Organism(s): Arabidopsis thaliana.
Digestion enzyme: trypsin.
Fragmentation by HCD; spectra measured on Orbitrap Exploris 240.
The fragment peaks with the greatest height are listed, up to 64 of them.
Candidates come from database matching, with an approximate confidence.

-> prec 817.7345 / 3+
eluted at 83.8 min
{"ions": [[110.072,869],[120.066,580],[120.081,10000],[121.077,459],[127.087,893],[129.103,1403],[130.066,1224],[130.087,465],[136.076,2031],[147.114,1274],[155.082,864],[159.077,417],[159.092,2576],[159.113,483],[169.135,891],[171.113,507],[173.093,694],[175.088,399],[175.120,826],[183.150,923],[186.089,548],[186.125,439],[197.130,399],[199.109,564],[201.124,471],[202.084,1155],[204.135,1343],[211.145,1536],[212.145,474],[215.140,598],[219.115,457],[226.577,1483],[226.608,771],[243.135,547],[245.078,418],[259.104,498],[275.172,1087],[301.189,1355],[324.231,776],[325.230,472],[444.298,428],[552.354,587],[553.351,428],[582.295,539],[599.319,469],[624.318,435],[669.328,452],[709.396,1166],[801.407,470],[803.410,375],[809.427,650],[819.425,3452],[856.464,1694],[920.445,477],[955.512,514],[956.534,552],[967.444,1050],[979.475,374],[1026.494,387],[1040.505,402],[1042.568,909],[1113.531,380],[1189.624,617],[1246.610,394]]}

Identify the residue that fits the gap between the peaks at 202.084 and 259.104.
The gap comes to 57.020. The residue that fits is glycine (G), residue mass 57.021.

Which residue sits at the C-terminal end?
Lysine (K)

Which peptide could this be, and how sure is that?
NSGLGGLSFDEGQFSVFGYTIAGK
ID confidence: 99%

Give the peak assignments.
- y(1), 147.11
- y(2), 204.14
- y(3), 275.17
- y(7), 709.40
- y(8), 856.46
- y(9), 955.51
- y(10), 1042.57
- y(11), 1189.62
- y(20)++, 1040.51
- b(2), 202.08
- b(3), 259.10
- b(7), 599.32
- y(1)-H2O, 129.10
- y(1)-NH3, 130.09
- y(2)-H2O, 186.13
- b(7)-NH3, 582.30
- b(8)-NH3, 669.33
- GL internal, 171.11
- GQ internal, 186.09
- TI-H2O internal, 197.13
- LS internal, 201.12
- TI internal, 215.14
- DE internal, 245.08
- immonium F, 120.08
- immonium Y, 136.08

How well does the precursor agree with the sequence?
Compared with the calculated m/z (817.7324), the error amounts to +2.6 ppm.